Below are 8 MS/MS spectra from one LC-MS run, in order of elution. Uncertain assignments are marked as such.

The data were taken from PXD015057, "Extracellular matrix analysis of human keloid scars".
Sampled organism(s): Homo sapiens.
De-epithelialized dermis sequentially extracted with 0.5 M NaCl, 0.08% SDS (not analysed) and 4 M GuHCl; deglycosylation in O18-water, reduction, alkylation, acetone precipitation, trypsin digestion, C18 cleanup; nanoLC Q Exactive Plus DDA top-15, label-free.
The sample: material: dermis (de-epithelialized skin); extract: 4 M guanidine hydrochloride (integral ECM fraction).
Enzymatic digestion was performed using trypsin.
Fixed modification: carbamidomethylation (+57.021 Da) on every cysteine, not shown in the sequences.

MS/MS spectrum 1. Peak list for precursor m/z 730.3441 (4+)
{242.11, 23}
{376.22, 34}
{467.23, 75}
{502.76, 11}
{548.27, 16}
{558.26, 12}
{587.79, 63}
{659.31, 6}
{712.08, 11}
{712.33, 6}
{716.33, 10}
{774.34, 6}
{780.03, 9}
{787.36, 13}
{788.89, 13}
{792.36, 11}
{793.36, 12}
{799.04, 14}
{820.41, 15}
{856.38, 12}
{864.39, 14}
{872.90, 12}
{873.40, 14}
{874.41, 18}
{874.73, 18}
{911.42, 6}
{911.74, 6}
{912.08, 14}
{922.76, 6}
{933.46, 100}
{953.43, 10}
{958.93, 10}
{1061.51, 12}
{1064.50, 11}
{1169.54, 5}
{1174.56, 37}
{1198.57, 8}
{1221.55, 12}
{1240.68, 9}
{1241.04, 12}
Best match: GPSGPQGPGGPP(ox)GP(ox)KGNSGEP(ox)GAP(ox)GSKGDTGAK (20%) or GPSGPQGPGGP(ox)P(ox)GPKGNSGEP(ox)GAP(ox)GSKGDTGAK (10%)
Too few site-determining ions to place the modification firmly.
Observed mass: 2917.347 Da
Annotated peaks (best match):
b3	242.11
y4	376.22
y10^2+	467.23
y11^2+	502.76
y6	548.27
P(ox)GSKGD internal	558.26
y13^2+	587.79
b10-H2O	774.34
y26^3+	780.03
b10	792.36
y27^3+	799.04
y9	820.41
b20-NH3^2+	864.39
b20^2+	872.90
b20^2+ iso1	873.40
y10	933.46
y21^2+	958.93
y12	1061.51
y26^2+	1169.54
y13	1174.56

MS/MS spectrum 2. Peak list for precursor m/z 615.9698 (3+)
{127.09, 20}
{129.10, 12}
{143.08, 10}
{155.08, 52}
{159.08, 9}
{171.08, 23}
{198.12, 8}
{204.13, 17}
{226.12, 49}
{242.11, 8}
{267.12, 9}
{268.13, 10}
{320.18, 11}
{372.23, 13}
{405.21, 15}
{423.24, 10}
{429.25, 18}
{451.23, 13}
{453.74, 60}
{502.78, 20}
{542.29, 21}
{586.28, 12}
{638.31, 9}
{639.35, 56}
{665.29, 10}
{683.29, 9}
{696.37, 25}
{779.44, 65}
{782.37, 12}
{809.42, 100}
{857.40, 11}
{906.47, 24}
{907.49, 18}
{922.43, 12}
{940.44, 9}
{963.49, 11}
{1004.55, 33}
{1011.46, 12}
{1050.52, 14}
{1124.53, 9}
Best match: TGP(ox)P(ox)GPSGISGPP(ox)GPP(ox)GPAGK (35%) or TGPP(ox)GP(ox)SGISGPP(ox)GPP(ox)GPAGK (35%)
Too few site-determining ions to place the modification firmly.
Observed mass: 1844.888 Da
Annotated peaks (best match):
GP-CO internal	127.09
y1-H2O	129.10
GP(ox)-CO internal	143.08
GP internal	155.08
b2	159.08
GP(ox) internal	171.08
y2	204.13
GPA internal	226.12
GPS internal	242.11
P(ox)GP internal	268.13
y7^2+	320.18
y4	372.23
y9^2+	405.21
y5	429.25
y10^2+	453.74
y6	542.29
y7	639.35
b8-H2O	665.29
y8	696.37
y9	809.42
y10	906.47
b11-H2O	922.43
b11	940.44
y11	963.49
y12	1050.52

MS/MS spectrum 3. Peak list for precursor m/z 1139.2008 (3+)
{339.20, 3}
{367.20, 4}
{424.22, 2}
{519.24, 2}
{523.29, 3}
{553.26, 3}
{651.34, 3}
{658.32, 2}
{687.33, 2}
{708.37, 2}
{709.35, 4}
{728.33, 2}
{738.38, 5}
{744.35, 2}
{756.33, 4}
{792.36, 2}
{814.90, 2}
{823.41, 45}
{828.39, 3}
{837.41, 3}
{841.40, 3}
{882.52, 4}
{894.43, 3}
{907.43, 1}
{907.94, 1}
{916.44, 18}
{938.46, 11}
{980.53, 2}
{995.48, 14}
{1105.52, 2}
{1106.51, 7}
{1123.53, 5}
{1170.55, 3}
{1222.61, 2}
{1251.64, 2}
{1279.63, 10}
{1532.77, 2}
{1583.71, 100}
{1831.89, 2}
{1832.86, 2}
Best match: unidentified
Observed mass: 3414.581 Da

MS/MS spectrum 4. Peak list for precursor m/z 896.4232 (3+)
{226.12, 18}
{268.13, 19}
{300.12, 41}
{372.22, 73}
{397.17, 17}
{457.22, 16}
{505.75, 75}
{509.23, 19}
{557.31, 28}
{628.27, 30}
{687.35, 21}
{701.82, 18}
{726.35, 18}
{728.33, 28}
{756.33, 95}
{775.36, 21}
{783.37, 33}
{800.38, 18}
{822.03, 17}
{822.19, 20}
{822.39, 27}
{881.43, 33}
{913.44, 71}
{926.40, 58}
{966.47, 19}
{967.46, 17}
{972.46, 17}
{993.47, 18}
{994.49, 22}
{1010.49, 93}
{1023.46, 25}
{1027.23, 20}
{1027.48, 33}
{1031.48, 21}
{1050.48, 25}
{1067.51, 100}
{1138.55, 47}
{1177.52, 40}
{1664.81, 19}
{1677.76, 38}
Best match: GAP(ox)GDRGEP(ox)GPPGPAGFAGPP(ox)GADGQPGAK (30%)
Observed mass: 2686.248 Da
Annotated peaks:
QP internal	226.12
P(ox)GP internal	268.13
GEP(ox) internal	300.12
y4	372.22
EP(ox)GP internal	397.17
y10^2+	457.22
y11^2+	505.75
y6	557.31
P(ox)GDRGE internal	628.27
b16^2+	701.82
a8	728.33
b8	756.33
b17^2+	775.36
y9-NH3	783.37
y9	800.38
y20^2+	881.43
y10	913.44
b10	926.40
y22^2+	966.47
y11-NH3	993.47
y11	1010.49
b11	1023.46
y12-NH3	1050.48
y12	1067.51
y13	1138.55
b13	1177.52
y19	1664.81
b19	1677.76

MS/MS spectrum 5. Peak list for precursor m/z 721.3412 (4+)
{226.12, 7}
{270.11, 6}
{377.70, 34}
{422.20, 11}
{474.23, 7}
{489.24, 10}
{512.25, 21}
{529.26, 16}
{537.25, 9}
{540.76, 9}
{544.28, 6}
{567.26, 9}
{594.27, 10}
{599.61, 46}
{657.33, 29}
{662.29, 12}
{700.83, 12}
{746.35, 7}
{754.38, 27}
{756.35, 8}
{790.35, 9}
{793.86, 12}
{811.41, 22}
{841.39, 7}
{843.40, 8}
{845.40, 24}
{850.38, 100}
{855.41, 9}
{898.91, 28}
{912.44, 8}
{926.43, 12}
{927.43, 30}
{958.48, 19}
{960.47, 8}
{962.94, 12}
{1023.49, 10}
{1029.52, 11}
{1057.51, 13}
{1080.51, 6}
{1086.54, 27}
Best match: GPPGPMGPPGLAGPP(ox)GESGREGAPGAEGSP(ox)GR (40%)
Observed mass: 2881.336 Da
Annotated peaks:
AGP internal	226.12
y9^2+	422.20
y5	489.24
b6	537.25
y18^3+	567.26
b7	594.27
y19^3+	599.61
y15^2+	700.83
y8	746.35
y16-H2O^2+	756.35
y17^2+	793.86
y18-H2O^2+	841.39
y9	843.40
b10	845.40
y18^2+	850.38
y19^2+	898.91
y20^2+	927.43
b11	958.48
y21^2+	962.94
b12	1029.52
b13	1086.54

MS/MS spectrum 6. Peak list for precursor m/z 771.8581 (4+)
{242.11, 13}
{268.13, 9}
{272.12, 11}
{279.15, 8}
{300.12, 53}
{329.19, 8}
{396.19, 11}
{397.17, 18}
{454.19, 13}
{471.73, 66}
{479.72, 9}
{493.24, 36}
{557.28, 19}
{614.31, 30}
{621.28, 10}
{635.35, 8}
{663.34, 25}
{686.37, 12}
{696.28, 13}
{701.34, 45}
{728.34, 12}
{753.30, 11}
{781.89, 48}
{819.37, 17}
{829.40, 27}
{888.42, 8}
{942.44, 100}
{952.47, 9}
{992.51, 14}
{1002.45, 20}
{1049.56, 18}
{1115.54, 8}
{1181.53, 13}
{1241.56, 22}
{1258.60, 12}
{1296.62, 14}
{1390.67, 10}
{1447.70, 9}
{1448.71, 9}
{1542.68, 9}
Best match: GLP(ox)GPPGAP(ox)GPQGFQGPP(ox)GEP(ox)GEP(ox)GASGPMGPR (20%) or GLPGPP(ox)GAP(ox)GPQGFQGPP(ox)GEP(ox)GEP(ox)GASGPMGPR (20%)
Too few site-determining ions to place the modification firmly.
Observed mass: 3083.403 Da
Annotated peaks (best match):
GAP(ox) internal	242.11
P(ox)GP internal	268.13
y5^2+	279.15
P(ox)GE internal	300.12
y3	329.19
P(ox)GPQ internal	396.19
PP(ox)GE internal	397.17
y10^2+	471.73
P(ox)GPPGA internal	493.24
y5	557.28
y6	614.31
y13^2+	621.28
a8	635.35
b8	663.34
y7	701.34
y17^2+	819.37
y9	829.40
y10	942.44
b13	1115.54
y13	1241.56
b15	1390.67
b16	1447.70
b16 iso1	1448.71

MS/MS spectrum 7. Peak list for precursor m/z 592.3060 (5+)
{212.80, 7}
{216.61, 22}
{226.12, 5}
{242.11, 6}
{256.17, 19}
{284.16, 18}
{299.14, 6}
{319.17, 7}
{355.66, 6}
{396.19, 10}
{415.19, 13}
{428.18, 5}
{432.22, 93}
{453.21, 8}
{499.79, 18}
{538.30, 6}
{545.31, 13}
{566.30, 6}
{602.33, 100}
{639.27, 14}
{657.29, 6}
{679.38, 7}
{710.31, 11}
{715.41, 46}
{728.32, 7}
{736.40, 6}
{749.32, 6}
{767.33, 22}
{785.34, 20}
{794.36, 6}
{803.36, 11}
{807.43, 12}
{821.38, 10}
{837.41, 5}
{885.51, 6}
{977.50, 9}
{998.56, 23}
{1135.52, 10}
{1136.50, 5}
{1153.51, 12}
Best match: GPSGEAGTAGPP(ox)GTP(ox)GPQGLLGAP(ox)GILGLP(ox)GSR (35%)
Observed mass: 2956.494 Da
Annotated peaks:
y4^2+	216.61
PQ internal	226.12
b3	242.11
P(ox)GI internal	284.16
b4	299.14
y3	319.17
P(ox)GPQ internal	396.19
y4-NH3	415.19
b5	428.18
y4	432.22
P(ox)GPQG internal	453.21
y10^2+	499.79
y5	545.31
P(ox)GPQGL internal	566.30
y6	602.33
b8-H2O	639.27
b8	657.29
b9-H2O	710.31
y7	715.41
b9	728.32
b10-H2O	767.33
b10	785.34
y9	885.51
y10	998.56
b14	1153.51

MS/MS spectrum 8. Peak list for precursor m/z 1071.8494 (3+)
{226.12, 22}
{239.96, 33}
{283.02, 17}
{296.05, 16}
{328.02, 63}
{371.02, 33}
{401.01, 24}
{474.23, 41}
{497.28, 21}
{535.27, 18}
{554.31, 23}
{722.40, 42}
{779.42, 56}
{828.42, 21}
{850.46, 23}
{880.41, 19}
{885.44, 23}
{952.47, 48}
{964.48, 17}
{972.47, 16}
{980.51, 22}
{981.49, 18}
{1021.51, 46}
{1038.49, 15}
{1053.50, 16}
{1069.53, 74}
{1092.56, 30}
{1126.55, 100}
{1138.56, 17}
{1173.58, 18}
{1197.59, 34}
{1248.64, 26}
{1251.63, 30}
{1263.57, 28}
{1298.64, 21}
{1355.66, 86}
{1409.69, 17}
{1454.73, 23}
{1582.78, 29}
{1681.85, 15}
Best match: GPSGPP(ox)GPDGNKGEP(ox)GVVGAVGTAGPSGPSGLP(ox)GER (35%)
Observed mass: 3212.526 Da
Annotated peaks:
AGP internal	226.12
y4	474.23
y11^2+	535.27
y8	828.42
b20^2+	880.41
y9	885.44
y10	972.47
y11	1069.53
y12	1126.55
y13	1197.59
b14	1263.57
y14	1298.64
y15	1355.66
y31^2+	1409.69
y16	1454.73
y18	1582.78
y19	1681.85